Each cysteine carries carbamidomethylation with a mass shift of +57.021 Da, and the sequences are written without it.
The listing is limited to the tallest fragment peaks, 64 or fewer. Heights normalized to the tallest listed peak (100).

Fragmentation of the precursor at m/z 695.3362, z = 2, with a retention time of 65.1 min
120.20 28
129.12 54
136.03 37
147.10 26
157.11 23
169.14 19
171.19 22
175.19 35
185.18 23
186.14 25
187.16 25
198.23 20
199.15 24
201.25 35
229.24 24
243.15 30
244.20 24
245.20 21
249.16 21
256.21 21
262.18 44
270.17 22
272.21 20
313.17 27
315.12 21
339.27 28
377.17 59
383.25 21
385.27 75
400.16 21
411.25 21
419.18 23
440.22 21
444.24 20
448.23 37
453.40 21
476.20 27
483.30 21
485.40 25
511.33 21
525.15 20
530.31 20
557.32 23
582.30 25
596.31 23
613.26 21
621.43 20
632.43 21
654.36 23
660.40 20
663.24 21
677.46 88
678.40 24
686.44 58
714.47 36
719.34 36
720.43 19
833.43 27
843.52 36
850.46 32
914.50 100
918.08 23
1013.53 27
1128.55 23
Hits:
1. M[Oxidation]NDVAETLDPLR (0.99)
Molecular formula: C57H96N16O22S | Theoretical neutral mass: 1388.6606 Da | Share of listed intensity explained: 36% | Bonds covered: 7 of 11 | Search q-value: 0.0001 | Neutral mass: 1388.658 Da
Assigned peaks: {"y8": 914.50, "y3": 385.27, "b3": 377.17, "p-H2O++": 686.44, "b2": 262.18, "a4": 448.23, "y7": 843.52, "y6": 714.47, "y1": 175.19, "a1": 120.20, "b4": 476.20, "y9": 1013.53, "y10": 1128.55, "y1-H2O": 157.11, "y2-H2O": 270.17, "y4-NH3": 483.30, "b5-NH3": 530.31}

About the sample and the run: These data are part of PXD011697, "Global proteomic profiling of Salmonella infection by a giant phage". The biological material was derived from Salmonella phage SPN3US. The sample: material: cells; medium: M9CA medium with glucose. enzyme=trypsin. Mass spectrometer: Orbitrap Fusion Lumos. Fragment m/z values are accurate only to about 0.5.